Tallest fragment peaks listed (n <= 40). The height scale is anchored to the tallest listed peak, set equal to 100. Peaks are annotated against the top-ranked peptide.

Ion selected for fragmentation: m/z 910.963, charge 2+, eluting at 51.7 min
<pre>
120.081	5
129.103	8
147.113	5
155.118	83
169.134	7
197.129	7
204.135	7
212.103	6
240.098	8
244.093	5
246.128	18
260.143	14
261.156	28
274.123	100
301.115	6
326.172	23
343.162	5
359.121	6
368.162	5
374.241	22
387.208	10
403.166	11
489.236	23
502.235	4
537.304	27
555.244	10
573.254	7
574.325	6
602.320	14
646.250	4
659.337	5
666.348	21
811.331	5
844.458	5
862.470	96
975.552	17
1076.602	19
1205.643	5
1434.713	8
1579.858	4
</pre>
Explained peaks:
147.113,y1
204.135,y2
261.156,y3
374.241,y4
537.304,y5
666.348,y6
862.470,y8
975.552,y9
1076.602,y10
1205.643,y11
1434.713,y13
274.123,b2
387.208,b3
502.235,b4
129.103,y1-H2O
844.458,y8-H2O
246.128,a2
169.134,PV-CO internal
197.129,PV internal
244.093,NE internal
326.172,PVE internal
343.162,IDN internal
359.121,DNE internal
489.236,PVEY internal
602.320,PVEYL internal
659.337,PVEYLG internal
Matches: {"[Carbamyl]-VMIDNETLPVEYLGGK": "99%"}
PTMs: carbamylation on the N-terminus; Formula: C80H129N19O27S; Matched intensity: 74%; Backbone bonds with an ion: 13 of 15; From protein: Carnitine O-acetyltransferase (CRAT, P43155); Position in protein: 151-166

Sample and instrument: Derived from Homo sapiens. Experimental condition: clinical group: histologically normal; time: adult; material: heart; extract: SDS-PAGE gel protein fractionation; method: gel fractionation, LTQ Orbitrap Velos; fraction: 08. The proteins were cleaved with trypsin. Peptide fragmentation: HCD.